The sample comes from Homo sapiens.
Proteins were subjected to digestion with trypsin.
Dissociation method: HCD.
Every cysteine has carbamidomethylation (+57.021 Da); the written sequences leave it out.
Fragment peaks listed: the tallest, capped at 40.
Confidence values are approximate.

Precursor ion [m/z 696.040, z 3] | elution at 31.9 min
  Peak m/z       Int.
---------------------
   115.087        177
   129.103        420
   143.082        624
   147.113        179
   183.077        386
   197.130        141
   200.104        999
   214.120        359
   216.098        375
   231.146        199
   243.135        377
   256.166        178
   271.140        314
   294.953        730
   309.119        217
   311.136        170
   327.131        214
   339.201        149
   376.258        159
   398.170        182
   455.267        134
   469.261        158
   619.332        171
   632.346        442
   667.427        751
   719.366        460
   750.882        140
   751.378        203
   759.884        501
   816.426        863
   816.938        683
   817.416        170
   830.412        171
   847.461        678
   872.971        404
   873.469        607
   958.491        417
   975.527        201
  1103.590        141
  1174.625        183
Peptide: AAAQLLQ[Deamidated]SQAQQSGAQQTKK
Assignment confidence: 55%
Could also be: AAAQLLQSQ[Deamidated]AQQSGAQQTKK (45%)
Localization is not certain.
Precursor neutral mass: 2085.098 Da
Marked peaks for the first candidate: 147.113: y1, 376.258: y3, 847.461: y8, 975.527: y9, 1103.590: y10, 1174.625: y11, 759.884: y14^2, 816.426: y15^2, 872.971: y16^2, 143.082: b2, 214.120: b3, 455.267: b5, 129.103: y1-18, 750.882: y14-18^2, 115.087: a2, 216.098: internal SGA, 271.140: internal AAQ, 751.378: y14-18^2 13C, 873.469: y16^2 13C